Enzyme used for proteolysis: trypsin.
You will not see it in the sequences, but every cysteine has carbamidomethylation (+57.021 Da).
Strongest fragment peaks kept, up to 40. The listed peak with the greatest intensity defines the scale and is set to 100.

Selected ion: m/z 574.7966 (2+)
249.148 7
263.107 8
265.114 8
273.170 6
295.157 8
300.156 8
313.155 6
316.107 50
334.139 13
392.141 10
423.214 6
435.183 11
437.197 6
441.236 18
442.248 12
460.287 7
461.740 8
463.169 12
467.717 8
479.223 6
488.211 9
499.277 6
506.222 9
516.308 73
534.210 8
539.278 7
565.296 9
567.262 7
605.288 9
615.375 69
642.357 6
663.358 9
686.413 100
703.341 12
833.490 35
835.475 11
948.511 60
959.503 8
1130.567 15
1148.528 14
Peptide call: AEDFAVGNVVK
Chance of being right: 99%
Could also be: nothing close
PTMs: none | Share of listed intensity explained: 67% | Termini: one end was not made by the enzyme
Fragment matches:
- 516.31: y5
- 615.38: y6 +V
- 686.41: y7 +A
- 833.49: y8 +F
- 948.51: y9 +D
- 539.28: y10²⁺ +E
- 316.11: b3 +AED
- 463.17: b4 +F
- 534.21: b5 +A
- 499.28: y5-NH3
- 435.18: a4
- 506.22: a5
- 334.14: int. DFA
- 392.14: int. EDF